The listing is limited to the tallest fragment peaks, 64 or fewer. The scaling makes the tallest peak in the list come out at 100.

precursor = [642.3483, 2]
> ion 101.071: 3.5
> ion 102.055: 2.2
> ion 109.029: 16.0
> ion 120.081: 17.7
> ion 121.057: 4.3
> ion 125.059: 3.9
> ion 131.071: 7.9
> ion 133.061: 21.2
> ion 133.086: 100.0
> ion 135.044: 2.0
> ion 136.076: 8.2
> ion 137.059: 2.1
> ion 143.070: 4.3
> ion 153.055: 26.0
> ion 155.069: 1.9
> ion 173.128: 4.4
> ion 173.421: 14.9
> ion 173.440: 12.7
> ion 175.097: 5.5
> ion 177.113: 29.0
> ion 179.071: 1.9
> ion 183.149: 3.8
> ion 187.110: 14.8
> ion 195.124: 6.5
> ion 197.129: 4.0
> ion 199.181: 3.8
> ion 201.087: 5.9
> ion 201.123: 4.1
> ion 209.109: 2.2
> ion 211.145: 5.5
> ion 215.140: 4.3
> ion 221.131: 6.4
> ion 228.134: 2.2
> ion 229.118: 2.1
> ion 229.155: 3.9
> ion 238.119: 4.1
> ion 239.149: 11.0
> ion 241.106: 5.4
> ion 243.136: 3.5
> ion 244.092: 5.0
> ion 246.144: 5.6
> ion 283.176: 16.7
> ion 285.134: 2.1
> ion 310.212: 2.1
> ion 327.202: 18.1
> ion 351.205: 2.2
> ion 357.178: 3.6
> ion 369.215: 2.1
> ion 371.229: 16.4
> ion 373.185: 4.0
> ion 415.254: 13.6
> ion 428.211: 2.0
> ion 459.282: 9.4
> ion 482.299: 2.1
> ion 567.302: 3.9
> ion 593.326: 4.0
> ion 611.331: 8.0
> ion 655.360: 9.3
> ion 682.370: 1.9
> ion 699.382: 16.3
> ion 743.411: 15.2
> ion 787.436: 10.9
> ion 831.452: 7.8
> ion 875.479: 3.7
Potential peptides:
1. GPTLLEALDQIN, probability 90%
Modifications: none | Molecular formula: C56H94N14O20 | Calculated mass: 1282.6769 Da | Mass error: +4.0 ppm | Explained intensity: 11% | Bond coverage: 6 of 11 | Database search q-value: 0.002 | Observed mass: 1282.682 Da | Stretches of unproven order: G1-L4, L8-Q10
Marked peaks: 133.061 is y1, 611.331 is b6, 246.144 is y2, 238.119 is b3-H2O, 593.326 is b6-H2O, 357.178 is y3-NH3, 101.071 is imm Q, 351.205 is b4-H2O, 228.134 is a3, 102.055 is imm E, 482.299 is b5, 229.118 is y2-NH3, 369.215 is b4, 682.370 is b7

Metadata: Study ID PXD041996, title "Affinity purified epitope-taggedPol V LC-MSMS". Organism of origin: Arabidopsis thaliana. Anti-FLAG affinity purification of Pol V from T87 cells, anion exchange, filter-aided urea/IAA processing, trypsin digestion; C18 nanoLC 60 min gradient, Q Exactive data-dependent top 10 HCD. The digesting enzyme was trypsin. Instrument: Q Exactive (fragmentation by HCD).